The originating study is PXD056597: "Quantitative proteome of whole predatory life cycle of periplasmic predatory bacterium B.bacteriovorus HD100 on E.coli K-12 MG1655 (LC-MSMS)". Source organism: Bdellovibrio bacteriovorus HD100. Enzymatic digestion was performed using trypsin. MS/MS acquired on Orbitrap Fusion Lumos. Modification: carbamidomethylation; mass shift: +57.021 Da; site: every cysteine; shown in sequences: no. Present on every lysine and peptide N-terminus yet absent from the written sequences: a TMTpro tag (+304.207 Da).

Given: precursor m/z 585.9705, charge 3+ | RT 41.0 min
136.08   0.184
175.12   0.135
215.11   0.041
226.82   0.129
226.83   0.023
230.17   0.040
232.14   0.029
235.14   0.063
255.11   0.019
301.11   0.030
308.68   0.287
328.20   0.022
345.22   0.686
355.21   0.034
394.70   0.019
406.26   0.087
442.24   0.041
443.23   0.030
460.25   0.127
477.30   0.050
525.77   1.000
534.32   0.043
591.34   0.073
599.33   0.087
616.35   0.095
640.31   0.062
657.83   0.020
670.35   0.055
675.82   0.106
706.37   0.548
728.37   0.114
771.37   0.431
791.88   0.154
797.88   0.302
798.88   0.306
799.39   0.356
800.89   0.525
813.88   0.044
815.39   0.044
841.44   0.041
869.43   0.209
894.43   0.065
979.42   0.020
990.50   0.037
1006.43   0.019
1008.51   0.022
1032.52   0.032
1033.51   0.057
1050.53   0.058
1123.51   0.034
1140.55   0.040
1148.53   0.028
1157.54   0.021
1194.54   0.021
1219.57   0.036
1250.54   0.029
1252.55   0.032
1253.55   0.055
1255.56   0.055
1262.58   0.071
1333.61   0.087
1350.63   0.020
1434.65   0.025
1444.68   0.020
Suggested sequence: TAGGDYVGDRDLGR - almost certain
Chemical formula: C67[13C]7H119N21[15N]2O26; Backbone bonds with an ion: 12 of 13; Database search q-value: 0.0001; Measured neutral mass: 1754.890 Da
Peak identities:
mz,ion
525.77,y9++
345.22,y3
706.37,b5
771.37,y7-NH3
308.68,y5++
869.43,b6
136.08,imm Y
175.12,y1
460.25,y4
675.82,y13++
616.35,y5
406.26,b1
599.33,y5-NH3
1333.61,y13-NH3
591.34,b4
1262.58,y12-NH3
640.31,y12++
1050.53,y9
1033.51,y9-NH3
477.30,b2
534.32,b3
841.44,a6
215.11,y2-NH3
442.24,y4-H2O
1140.55,b9
1032.52,y9-H2O
443.23,y4-NH3
301.11,internal AGGD
232.14,y2
1148.53,y10-NH3
328.20,y3-NH3
1350.63,y13
394.70,y7++